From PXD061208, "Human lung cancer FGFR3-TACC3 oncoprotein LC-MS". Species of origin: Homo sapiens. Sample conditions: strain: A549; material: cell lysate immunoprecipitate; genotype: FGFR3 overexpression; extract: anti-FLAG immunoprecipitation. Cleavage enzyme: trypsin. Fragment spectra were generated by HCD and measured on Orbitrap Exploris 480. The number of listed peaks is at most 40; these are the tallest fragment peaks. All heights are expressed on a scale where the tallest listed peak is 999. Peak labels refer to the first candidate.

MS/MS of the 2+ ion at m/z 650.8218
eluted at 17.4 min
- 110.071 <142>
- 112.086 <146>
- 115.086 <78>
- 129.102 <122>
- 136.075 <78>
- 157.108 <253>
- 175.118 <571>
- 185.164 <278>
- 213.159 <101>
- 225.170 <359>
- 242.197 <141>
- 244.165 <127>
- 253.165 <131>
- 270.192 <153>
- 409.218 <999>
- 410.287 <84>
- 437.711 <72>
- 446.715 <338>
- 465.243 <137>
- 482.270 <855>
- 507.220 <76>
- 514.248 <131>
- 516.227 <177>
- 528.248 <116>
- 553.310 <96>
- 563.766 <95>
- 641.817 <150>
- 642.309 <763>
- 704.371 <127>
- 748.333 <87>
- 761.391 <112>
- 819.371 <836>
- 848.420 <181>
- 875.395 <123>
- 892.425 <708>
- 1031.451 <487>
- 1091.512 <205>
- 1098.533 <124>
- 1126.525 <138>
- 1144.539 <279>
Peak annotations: y1+ +R at 175.118, y3+ +YA at 409.218, y6+ +HSD at 748.333, y7+ +A at 819.371, y9+ +PD at 1031.451, y9++ at 516.227, y10+ +L at 1144.539, b2+ +RL at 270.192, b4+ +PD at 482.270, b5+ +A at 553.310, b8+ +HSD at 892.425, b8++ at 446.715, b9++ +Y at 528.248, b10+ +A at 1126.525, b10++ at 563.766, y1-H2O+ at 157.108, y4-NH3+ at 507.220, b2-NH3+ at 253.165, b4-NH3+ at 465.243, b8-NH3+ at 875.395, b8-H2O++ at 437.711, a2+ at 242.197, a10+ at 1098.533, parent-H2O++ at 641.817, parent-NH3++ at 642.309, immonium H at 110.071, immonium R-NH3 at 112.086, immonium Y at 136.075
Top candidate: RLPDAHSDYAR (confidence 0.99)
Mods: none
Chemical formula: C55H85N19O18
Theoretical neutral mass: 1299.6320 Da
Backbone bonds with an ion: 7 of 10
From protein: RNA-binding protein 14 (RBM14, Q96PK6)
Species: Homo sapiens
Precursor neutral mass: 1299.629 Da
Order taken from the database: P3-D4, H6-D8